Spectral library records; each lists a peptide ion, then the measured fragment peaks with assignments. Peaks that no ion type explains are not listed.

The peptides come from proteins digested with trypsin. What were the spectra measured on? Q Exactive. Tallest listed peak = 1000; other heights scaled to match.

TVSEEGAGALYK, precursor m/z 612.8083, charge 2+
(173.128,1000) <a2>
(86.097,535) <Imm-L/I>
(201.123,293) <b2>
(1024.501,279) <y10>
(129.102,168) <y1-H2O>
(136.075,116) <Imm-Y>
(147.113,114) <y1>
(217.081,113) <internal SE>
(808.420,107) <y8>
(679.373,91) <y7>
(310.176,44) <y2>
(189.086,43) <internal SE-CO>
(157.134,39) <internal AL-CO>
(423.259,35) <y3>
(185.128,34) <internal AL>
Posterior probability: 99%

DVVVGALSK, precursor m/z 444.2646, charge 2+
(86.097,1000) <Imm-L/I>
(72.081,639) <Imm-V>
(187.108,486) <a2>
(215.103,293) <b2>
(673.420,176) <y7>
(129.102,126) <y1-H2O>
(201.123,125) <y4-NH3++>
(147.113,117) <y1>
(574.355,103) <y6>
(84.081,100) <Imm-K-NH3>
(475.288,85) <y5>
(157.133,83) <internal AL-CO>
(185.128,83) <internal AL>
(234.144,76) <y2>
(242.149,74) <internal GAL>
(88.040,72) <a1>
(314.172,31) <b3>
(171.149,29) <internal VV-CO>
(130.086,27) <y1-NH3>
(199.144,27) <internal VV>
(228.133,25) <internal VGA>
(347.227,23) <y3>
Posterior probability: 99%